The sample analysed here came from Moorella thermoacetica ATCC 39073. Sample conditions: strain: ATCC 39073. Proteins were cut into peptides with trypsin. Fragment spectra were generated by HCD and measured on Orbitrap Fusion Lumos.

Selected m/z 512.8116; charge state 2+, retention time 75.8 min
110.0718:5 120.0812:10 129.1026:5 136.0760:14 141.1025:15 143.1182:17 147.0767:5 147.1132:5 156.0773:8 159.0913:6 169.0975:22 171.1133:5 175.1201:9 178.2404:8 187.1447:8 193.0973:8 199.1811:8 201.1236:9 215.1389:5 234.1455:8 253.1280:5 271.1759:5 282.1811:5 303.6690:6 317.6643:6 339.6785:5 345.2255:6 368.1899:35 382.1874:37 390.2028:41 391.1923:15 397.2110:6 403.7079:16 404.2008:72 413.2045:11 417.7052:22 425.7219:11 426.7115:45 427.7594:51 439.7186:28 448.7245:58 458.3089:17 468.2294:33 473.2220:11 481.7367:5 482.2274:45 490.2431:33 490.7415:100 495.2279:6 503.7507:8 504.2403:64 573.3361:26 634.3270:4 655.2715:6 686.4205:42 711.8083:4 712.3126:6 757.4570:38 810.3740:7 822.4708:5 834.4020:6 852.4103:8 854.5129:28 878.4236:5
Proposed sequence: GLPALDLVAR
Certainty: very high
Other contenders: nothing close
PTMs: none
Error: +0.9 ppm
Bond coverage: 7 of 9
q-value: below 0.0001
Order not fixed by the main ion series: G1-L2, V8-A9
Fragment annotation: [(427.7594, "y8++"), (686.4205, "y6"), (757.4570, "y7"), (854.5129, "y8"), (573.3361, "y5"), (143.1182, "a2"), (458.3089, "y4"), (175.1201, "y1"), (345.2255, "y3"), (397.2110, "internal PALD"), (282.1811, "internal LPA"), (171.1133, "b2")]